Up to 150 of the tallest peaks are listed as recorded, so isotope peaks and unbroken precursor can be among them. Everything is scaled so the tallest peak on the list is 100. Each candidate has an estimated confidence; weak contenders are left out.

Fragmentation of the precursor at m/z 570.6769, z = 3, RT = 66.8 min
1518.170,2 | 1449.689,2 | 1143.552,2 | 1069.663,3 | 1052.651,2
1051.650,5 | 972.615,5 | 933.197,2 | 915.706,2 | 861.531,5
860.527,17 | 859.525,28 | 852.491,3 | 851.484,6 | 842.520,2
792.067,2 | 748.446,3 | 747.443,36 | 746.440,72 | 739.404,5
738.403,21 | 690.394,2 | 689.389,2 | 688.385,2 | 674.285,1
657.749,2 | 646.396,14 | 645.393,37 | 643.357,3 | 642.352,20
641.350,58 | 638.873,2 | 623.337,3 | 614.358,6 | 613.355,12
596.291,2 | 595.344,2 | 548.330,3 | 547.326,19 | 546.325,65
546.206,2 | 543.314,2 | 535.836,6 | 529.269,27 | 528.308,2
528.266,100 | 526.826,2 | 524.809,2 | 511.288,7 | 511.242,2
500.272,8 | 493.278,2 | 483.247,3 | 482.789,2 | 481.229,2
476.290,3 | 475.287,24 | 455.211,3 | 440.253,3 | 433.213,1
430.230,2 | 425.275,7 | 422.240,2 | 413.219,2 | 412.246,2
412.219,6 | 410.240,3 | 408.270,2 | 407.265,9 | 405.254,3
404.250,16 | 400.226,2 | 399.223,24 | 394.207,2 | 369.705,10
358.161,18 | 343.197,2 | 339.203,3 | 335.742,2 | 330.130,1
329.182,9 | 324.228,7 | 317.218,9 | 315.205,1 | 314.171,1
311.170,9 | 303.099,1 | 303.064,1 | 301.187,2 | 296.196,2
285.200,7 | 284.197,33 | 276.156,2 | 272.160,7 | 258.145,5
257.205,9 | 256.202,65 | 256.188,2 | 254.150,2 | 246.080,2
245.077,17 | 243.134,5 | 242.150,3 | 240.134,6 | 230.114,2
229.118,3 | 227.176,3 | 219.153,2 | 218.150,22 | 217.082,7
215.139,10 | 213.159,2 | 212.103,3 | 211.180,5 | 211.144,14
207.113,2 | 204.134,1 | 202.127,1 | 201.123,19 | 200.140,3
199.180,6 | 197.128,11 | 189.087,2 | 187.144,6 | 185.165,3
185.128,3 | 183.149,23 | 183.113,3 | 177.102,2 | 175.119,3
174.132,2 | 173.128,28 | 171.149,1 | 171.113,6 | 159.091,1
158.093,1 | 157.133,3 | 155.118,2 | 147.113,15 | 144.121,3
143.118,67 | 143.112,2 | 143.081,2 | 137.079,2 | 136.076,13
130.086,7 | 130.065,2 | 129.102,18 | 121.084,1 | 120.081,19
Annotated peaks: y1+ at 147.113, y2+ at 218.150, y3+ at 317.218, y4+ at 404.250, y5+ at 475.287, y6+ at 546.325, y7+ at 645.393, y8+ at 746.440, y9+ at 859.525, y10+ at 972.615, y11+ at 1069.663, b1+ at 171.113, b2+ at 284.197, b3+ at 399.223, b4+ at 528.266, b5+ at 641.350, b6+ at 738.403, b7+ at 851.484, y1-H2O+ at 129.102, y1-NH3+ at 130.086, y2-H2O+ at 200.140, y2-NH3+ at 201.123, y11-H2O+ at 1051.650, y11-NH3++ at 526.826, b5-H2O+ at 623.337, a1+ at 143.118, a2+ at 256.202, a4+ at 500.272, a5+ at 613.355, int(AA) at 143.081, int(IP-CO) at 183.149, int(IT-CO) at 187.144, int(IT-H2O) at 197.128, int(II-CO) at 199.180, int(IP) at 211.144, int(AAS-H2O) at 212.103, int(IT) at 215.139, int(DE-CO) at 217.082, int(II) at 227.176, int(ID) at 229.118, int(AAS) at 230.114, int(ASV-H2O) at 240.134, int(VAA) at 242.150, int(EI) at 243.134, int(DE) at 245.077, int(TVA-H2O) at 254.150, int(ASV) at 258.145, int(TVA) at 272.160, int(IPI) at 324.228, int(VAAS) at 329.182, int(TVAA) at 343.197, int(IDE) at 358.161, int(PIIT) at 425.275, int(DEIP) at 455.211, a1+ M+1 at 144.121, y2-NH3+ M+1 at 202.127, y2+ M+1 at 219.153, int(DE) M+1 at 246.080, a2+ M+1 at 257.205, b2+ M+1 at 285.200, b3+ M+1 at 400.226, y4+ M+1 at 405.254, y5+ M+1 at 476.290, b4+ M+1 at 529.269, y6+ M+1 at 547.326, y6+ M+2 at 548.330, a5+ M+1 at 614.358, b5+ M+1 at 642.352, b5+ M+2 at 643.357, y7+ M+1 at 646.396, b6+ M+1 at 739.404, y8+ M+1 at 747.443, y8+ M+2 at 748.446, b7+ M+1 at 852.491, y9+ M+1 at 860.527, y9+ M+2 at 861.531, y11-H2O+ M+1 at 1052.651
Proposed peptide: [Carbamidomethyl]-LIDEIPIITVAASVAK
How sure: 90%
Could also be: none in contention
Modifications: carbamidomethylation on the N-terminus | Elemental formula: C78H136N18O24 | Calculated monoisotopic mass: 1708.9975 Da | Error: +6.6 ppm | Cleavages seen: 15 of 15 | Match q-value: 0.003 | Neutral mass: 1709.009 Da

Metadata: Sample details: organism: SEM1b microbial consortium (Ruminiclostridium thermocellum, Coprothermobacter proteolyticus, Methanothermobacter thermautotrophicus and others); material: cells from culture; medium: spruce cellulose medium; time: 23 h. Proteins were digested with trypsin. The spectra come from Q Exactive, and fragmentation was by HCD.